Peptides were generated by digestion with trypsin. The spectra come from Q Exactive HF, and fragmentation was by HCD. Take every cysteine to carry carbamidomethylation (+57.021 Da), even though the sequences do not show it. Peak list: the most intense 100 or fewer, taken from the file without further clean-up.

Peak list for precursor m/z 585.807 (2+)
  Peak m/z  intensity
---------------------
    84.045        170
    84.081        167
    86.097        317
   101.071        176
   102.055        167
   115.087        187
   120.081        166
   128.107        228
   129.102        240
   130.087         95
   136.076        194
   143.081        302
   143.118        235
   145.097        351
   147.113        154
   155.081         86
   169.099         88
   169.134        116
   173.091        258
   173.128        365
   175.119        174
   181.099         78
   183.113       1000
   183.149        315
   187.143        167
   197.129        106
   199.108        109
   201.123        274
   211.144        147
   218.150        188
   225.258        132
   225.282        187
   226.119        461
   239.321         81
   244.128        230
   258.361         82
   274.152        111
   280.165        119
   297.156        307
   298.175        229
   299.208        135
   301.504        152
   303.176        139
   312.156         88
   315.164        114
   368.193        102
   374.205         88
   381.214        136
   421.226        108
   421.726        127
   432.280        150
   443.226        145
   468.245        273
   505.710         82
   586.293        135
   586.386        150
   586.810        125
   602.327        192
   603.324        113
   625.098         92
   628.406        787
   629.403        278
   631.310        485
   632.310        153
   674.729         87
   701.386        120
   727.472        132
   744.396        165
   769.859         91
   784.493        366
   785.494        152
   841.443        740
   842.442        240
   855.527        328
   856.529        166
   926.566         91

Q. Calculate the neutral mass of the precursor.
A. It is 1169.599 Da, since (m/z − 1.00728) × 2 gives that value.

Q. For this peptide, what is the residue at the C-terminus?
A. Residue: lysine (K).

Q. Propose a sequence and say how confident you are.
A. VTEPIYSYAK (99%)

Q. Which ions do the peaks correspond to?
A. 147.113 [y1 +K], 218.150 [y2 +A], 381.214 [y3 +Y], 468.245 [y4 +S], 631.310 [y5 +Y], 744.396 [y6 +I], 841.443 [y7 +P], 421.226 [y7++], 201.123 [b2 +VT], 129.102 [y1-H2O], 130.087 [y1-NH3], 183.113 [b2-H2O], 312.156 [b3-H2O], 173.128 [a2], 374.205 [int(PIY)], 84.045 [Imm-E-H2O], 84.081 [Imm-K-NH3], 86.097 [Imm-L/I], 102.055 [Imm-E], 136.076 [Imm-Y], 632.310 [y5 isotope], 842.442 [y7 isotope]
Likely interfering peptide: AATAAGVPVTIAK, charge 2, m/z 585.35; its peaks: 143.081 [b2], 244.128 [b3], 315.164 [b4], 432.280 [y4], 443.226 [b6], 628.406 [y6], 727.472 [y7], 784.493 [y8], 855.527 [y9], 926.566 [y10]